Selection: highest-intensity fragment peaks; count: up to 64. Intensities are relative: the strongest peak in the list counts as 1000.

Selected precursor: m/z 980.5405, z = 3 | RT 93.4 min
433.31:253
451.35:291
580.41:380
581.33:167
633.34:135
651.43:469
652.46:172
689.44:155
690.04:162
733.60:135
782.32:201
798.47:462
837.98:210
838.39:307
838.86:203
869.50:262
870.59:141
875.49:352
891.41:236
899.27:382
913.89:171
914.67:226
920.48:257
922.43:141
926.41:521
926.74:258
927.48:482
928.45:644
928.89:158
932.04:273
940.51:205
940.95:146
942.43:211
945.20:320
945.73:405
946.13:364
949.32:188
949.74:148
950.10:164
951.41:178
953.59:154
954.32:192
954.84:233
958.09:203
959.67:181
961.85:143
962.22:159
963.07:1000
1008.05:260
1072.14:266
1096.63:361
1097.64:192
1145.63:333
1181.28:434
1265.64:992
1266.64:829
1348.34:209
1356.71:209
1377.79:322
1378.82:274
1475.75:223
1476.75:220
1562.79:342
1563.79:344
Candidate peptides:
1. [+304.2071]-QPM[+15.9949]TLTDGTPLSPALGIGAFAEK[+304.2071] [99%]
Modified residues: a TMTpro tag on the N-terminus, oxidation on M3 and a TMTpro tag on K23 | Chemical formula: C119[13C]14H217N27[15N]4O40S | Monoisotopic mass: 2938.5971 Da | Precursor mass error: +0.9 ppm | Intensity explained: 45% | Protein match: Formaldehyde dehydrogenase MscR, NAD/mycothiol-dependent / S-nitrosomycothiol reductase MscR (KY5_1139, A0A291Q3T2) | Neutral mass: 2938.600 Da | Residues the ladder does not order: P2-L5, T6-T9, P10-L11, P13-L15, G16-I17
Matched peaks: 433.31: b1, 451.35: y1, 580.41: y2, 581.33: y2 isotope, 633.34: y3-H2O or b9²⁺, 651.43: y3, 652.46: y3 isotope, 689.44: y11²⁺, 798.47: y4, 838.39: y14²⁺, 869.50: y5, 870.59: y5 isotope, 891.41: b5, 922.43: b15²⁺, 926.41: y6, 1008.05: b17²⁺, 1096.63: y8, 1097.64: y8 isotope, 1265.64: b9, 1266.64: b9 isotope, 1377.79: y11, 1378.82: y11 isotope, 1475.75: b11, 1476.75: b11 isotope, 1562.79: b12, 1563.79: b12 isotope

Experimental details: Taxonomy: Streptomyces formicae. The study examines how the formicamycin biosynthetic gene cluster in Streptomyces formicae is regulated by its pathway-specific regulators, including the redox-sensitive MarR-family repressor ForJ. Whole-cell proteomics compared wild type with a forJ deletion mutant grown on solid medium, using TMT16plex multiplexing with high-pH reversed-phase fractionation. Conditions of this sample: material: whole-cell biomass; medium: SFM agar; time: 5 days growth. Proteins were subjected to digestion with trypsin. Recorded with CID fragmentation (instrument: Orbitrap Eclipse). The fragment scans are low resolution (about ±0.5 m/z).